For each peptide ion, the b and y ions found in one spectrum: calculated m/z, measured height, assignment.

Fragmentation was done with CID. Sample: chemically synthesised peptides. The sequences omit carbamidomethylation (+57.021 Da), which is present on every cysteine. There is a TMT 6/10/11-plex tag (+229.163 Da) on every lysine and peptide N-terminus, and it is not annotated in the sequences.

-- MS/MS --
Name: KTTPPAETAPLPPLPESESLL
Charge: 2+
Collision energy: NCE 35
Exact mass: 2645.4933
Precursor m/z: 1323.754
1) 587.428 Th / 3.0 b1+
2) 688.476 Th / 2.0 b2+
3) 774.388 Th / 10.0 y7+
4) 783.469 Th / 5.0 b11++
5) 789.523 Th / 10.0 b3+
6) 831.995 Th / 1.0 b12++
7) 887.472 Th / 1.0 y8+
8) 937.064 Th / 3.0 b14++
9) 984.525 Th / 2.0 y9+
10) 1050.111 Th / 1.0 b16++
11) 1054.666 Th / 3.0 b6+
12) 1081.578 Th / 100.0 y10+
13) 1158.149 Th / 3.0 b18++
14) 1183.709 Th / 9.0 b7+
15) 1194.662 Th / 1.0 y11+
16) 1201.665 Th / 3.0 b19++
17) 1258.207 Th / 2.0 b20++
18) 1284.756 Th / 9.0 b8+
19) 1291.714 Th / 14.0 y12+
20) 1355.793 Th / 27.0 b9+
21) 1362.751 Th / 3.0 y13+
22) 1452.846 Th / 2.0 b10+
23) 1463.799 Th / 1.0 y14+
24) 1565.930 Th / 85.0 b11+
25) 1662.983 Th / 1.0 b12+
26) 1857.984 Th / 4.0 y18+
27) 1873.120 Th / 12.0 b14+

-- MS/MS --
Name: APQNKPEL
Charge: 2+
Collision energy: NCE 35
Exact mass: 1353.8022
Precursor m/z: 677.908
1) 301.207 Th / 44.0 b1+
2) 358.197 Th / 7.0 y3+
3) 398.260 Th / 1.0 b2+
4) 499.313 Th / 60.0 b5++
5) 526.319 Th / 5.0 b3+
6) 527.808 Th / 18.0 y7++
7) 547.840 Th / 3.0 b6++
8) 612.361 Th / 47.0 b7++
9) 640.362 Th / 8.0 b4+
10) 715.455 Th / 10.0 y4+
11) 829.498 Th / 12.0 y5+
12) 957.557 Th / 2.0 y6+
13) 997.620 Th / 6.0 b5+
14) 1054.609 Th / 100.0 y7+

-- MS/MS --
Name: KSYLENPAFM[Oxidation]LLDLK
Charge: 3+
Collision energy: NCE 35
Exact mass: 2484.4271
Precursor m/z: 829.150
1) 376.276 Th / 21.0 y1+
2) 419.265 Th / 4.0 b3++
3) 475.807 Th / 5.0 b4++
4) 489.360 Th / 52.0 y2+
5) 540.329 Th / 15.0 b5++
6) 562.833 Th / 2.0 y7++
7) 587.428 Th / 3.0 b1+
8) 597.350 Th / 58.0 b6++
9) 598.352 Th / 7.0 y8++
10) 604.387 Th / 54.0 y3+
11) 645.877 Th / 26.0 b7++
12) 646.878 Th / 17.0 y9++
13) 674.460 Th / 2.0 b2+
14) 681.395 Th / 100.0 b8++
15) 703.899 Th / 2.0 y10++
16) 717.471 Th / 49.0 y4+
17) 754.929 Th / 50.0 b9++
18) 830.555 Th / 3.0 y5+
19) 837.523 Th / 2.0 b3+
20) 884.989 Th / 72.0 b11++
21) 941.531 Th / 35.0 b12++
22) 950.608 Th / 5.0 b4+
23) 977.590 Th / 17.0 y6+
24) 999.045 Th / 66.0 b13++
25) 1055.587 Th / 9.0 b14++
26) 1079.650 Th / 13.0 b5+
27) 1124.659 Th / 14.0 y7+
28) 1193.693 Th / 29.0 b6+
29) 1195.696 Th / 7.0 y8+
30) 1292.749 Th / 6.0 y9+
31) 1361.783 Th / 6.0 b8+
32) 1406.792 Th / 2.0 y10+
33) 1508.851 Th / 2.0 b9+